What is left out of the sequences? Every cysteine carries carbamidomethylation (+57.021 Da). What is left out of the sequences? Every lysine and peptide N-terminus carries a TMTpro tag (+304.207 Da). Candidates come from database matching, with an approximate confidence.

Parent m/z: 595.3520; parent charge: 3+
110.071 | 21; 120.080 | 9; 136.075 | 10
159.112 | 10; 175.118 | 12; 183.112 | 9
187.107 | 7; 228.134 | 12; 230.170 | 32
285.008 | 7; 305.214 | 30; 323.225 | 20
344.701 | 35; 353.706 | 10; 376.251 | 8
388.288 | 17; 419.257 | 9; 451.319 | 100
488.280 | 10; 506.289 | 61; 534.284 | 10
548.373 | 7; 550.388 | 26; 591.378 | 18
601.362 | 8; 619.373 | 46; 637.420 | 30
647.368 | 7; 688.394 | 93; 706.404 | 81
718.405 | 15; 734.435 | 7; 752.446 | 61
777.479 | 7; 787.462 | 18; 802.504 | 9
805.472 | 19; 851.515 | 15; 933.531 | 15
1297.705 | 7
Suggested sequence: GGSISVQVN(deam)SVK
Est. probability: 0.99
Chemical formula: C65[13C]14H136N16[15N]4O25; Error: +0.3 ppm; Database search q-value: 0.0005; From protein: Nucleolar and coiled-body phosphoprotein 1 (Nolc1, E9Q5C9); Taxon: Mus musculus; Order taken from the database: G1-G2
Annotation:
451.319  y1
550.388  y2
637.420  y3
752.446  y4
851.515  y5
419.257  b2
506.289  b3
619.373  b4
706.404  b5
805.472  b6
933.531  b7
734.435  y4-H2O
488.280  b3-H2O
601.362  b4-H2O
688.394  b5-H2O
787.462  b6-H2O
591.378  a4
777.479  a6
159.112  internal-SV-CO
187.107  internal-SV
228.134  internal-VQ
305.214  cleaved tag

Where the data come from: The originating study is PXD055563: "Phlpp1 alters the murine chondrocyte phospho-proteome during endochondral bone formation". Sample organism: Mus musculus. Conditions of this sample: material: chondrocytes; extract: total protein (unenriched); fraction: 05. Enzyme used for proteolysis: trypsin. Instrument: Orbitrap Fusion Lumos.